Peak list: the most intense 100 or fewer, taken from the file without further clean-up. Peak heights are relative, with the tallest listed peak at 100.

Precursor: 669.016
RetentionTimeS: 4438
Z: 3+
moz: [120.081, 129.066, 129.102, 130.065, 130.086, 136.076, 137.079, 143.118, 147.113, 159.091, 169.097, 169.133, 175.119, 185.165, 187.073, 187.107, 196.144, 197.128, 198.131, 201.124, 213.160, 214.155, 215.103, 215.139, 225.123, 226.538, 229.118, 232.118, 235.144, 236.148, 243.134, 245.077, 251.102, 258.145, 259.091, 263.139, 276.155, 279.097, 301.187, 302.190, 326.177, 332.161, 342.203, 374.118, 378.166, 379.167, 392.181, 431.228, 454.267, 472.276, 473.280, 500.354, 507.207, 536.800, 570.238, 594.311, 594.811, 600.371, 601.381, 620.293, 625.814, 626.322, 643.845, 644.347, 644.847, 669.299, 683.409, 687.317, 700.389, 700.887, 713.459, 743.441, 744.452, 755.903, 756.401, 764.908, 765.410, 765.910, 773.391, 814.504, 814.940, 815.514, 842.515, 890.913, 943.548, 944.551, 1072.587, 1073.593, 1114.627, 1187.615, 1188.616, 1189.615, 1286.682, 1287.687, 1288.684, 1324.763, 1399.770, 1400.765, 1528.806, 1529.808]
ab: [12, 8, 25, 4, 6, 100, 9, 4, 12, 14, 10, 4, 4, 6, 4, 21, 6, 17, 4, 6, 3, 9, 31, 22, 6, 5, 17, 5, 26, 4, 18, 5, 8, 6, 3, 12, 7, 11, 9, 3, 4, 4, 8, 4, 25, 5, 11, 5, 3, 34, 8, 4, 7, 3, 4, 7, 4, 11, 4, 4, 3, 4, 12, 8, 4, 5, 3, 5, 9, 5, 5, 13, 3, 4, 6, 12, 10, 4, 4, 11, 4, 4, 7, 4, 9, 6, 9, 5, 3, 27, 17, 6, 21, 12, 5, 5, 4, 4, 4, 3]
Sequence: VDYVEIVDEETLKPVEK
Confidence: 99%
Lower-ranked matches: none found
Mods: none
Formula: C90H145N19O32
Calculated mass: 2004.0303 Da
Bonds covered: 14 of 16
Observed mass: 2004.026 Da
Order not shown by the fragments: V1-D2, P14-V15
Fragment ions: y_1-H2O at 129.102; y_1-NH3 at 130.086; immonium Y at 136.076; immonium Y 13C at 137.079; y_1 at 147.113; int(PV-CO) at 169.133; int(IV-CO) at 185.165; a_2 at 187.107; int(PV) at 197.128; int(PV) 13C at 198.131; int(VE-CO) at 201.124; int(IV) at 213.160; b_2 at 215.103; int(TL) at 215.139; int(VE) at 229.118; int(YV-CO) at 235.144; int(YV-CO) 13C at 236.148; int(DE) at 245.077; int(DY-CO) at 251.102; y_2-H2O at 258.145; int(EE) at 259.091; int(YV) at 263.139; y_2 at 276.155; int(DY) at 279.097; int(VEI) at 342.203; int(DEE) at 374.118; b_3 at 378.166; b_3 13C at 379.167; int(YVE) at 392.181; y_4-H2O at 454.267; y_4 at 472.276; y_4 13C at 473.280; int(DYVE) at 507.207; y_9^2 at 536.800; y_10^2 at 594.311; y_10^2 13C at 594.811; y_5 at 600.371; y_11^2 at 643.845; y_11^2 13C at 644.347; y_11^2 13C2 at 644.847; y_12^2 at 700.389; y_12^2 13C at 700.887; y_6 at 713.459; y_13-H2O^2 at 755.903; y_13-NH3^2 at 756.401; y_13^2 at 764.908; y_13^2 13C at 765.410; y_13^2 13C2 at 765.910; y_7 at 814.504; y_7 13C at 815.514; y_8 at 943.548; y_8 13C at 944.551; y_9 at 1072.587; y_9 13C at 1073.593; y_10 at 1187.615; y_10 13C at 1188.616; y_10 13C2 at 1189.615; y_11 at 1286.682; y_11 13C at 1287.687; y_11 13C2 at 1288.684; y_12 at 1399.770; y_12 13C at 1400.765; y_13 at 1528.806; y_13 13C at 1529.808
Probably mixed in: LENVKVPLSGQVNELLVR (3+), giving y_1 at 175.119; b_2 at 243.134; y_4 at 500.354; b_6 at 683.409; y_6 at 743.441; y_10 at 1114.627; y_12 at 1324.763

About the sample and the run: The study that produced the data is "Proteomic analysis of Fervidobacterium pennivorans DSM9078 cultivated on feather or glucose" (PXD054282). The origin of the sample is Fervidobacterium pennivorans DSM 9078. The sample: strain: DSM 9078; genome: CP003260. Proteolysis was carried out with trypsin. Instrument used: Orbitrap Exploris 480.